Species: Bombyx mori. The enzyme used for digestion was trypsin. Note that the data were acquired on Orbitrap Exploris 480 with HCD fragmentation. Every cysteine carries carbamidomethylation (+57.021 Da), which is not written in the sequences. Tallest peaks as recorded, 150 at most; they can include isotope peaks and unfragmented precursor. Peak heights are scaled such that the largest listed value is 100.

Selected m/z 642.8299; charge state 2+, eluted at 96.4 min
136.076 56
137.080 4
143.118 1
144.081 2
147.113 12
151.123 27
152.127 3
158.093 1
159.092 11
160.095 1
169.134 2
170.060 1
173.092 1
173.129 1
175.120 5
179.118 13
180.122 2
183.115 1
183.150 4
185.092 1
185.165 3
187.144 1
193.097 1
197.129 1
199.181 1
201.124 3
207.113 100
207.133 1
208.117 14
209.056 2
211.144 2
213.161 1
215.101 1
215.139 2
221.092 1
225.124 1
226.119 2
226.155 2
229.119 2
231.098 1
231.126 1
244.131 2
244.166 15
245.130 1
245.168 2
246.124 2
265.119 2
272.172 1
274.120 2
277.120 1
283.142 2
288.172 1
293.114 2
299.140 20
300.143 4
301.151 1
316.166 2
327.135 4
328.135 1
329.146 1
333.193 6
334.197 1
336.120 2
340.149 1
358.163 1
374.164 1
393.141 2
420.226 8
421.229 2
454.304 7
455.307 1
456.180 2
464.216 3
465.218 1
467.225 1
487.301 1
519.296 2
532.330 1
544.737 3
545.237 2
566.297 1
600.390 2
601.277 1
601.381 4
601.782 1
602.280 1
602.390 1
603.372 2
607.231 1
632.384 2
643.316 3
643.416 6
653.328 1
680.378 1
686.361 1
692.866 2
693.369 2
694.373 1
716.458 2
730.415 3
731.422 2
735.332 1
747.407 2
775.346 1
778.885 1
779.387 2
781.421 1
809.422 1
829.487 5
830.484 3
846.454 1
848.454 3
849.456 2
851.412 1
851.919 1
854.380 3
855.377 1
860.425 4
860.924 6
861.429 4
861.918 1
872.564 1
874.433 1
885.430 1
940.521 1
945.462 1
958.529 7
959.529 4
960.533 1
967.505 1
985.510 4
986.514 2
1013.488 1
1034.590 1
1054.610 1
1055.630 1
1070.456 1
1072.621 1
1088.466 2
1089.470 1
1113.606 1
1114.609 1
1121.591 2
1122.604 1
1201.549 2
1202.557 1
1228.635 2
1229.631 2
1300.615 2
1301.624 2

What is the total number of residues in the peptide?
Residue count: 10.

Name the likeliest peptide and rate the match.
YYEVEFPLPK [confident, 99%]

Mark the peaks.
- y1, 147.11
- y2, 244.17
- y4, 454.30
- y6, 730.42
- y7, 829.49
- y8, 958.53
- y9, 1121.59
- b2, 327.14
- b3, 456.18
- y2-H2O, 226.16
- y8-H2O, 940.52
- a2, 299.14
- int EVE-H2O, 340.15
- int EVE, 358.16
- Imm-Y, 136.08
- Imm-Y M+1, 137.08
- y2 M+1, 245.17
- a2 M+1, 300.14
- b2 M+1, 328.14
- y4 M+1, 455.31
- y6 M+1, 731.42
- y7 M+1, 830.48
- y8 M+1, 959.53
- y8 M+2, 960.53

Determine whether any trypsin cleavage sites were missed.
Zero missed sites.

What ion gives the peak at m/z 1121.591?
That's y9 at m/z 1121.591, in other words the last 9 residues (YEVEFPLPK), charge 1+.

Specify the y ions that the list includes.
y1, y2, y4, y6, y7, y8 and y9.

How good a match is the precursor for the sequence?
We calculate m/z 642.8292, so the error is +1.1 ppm.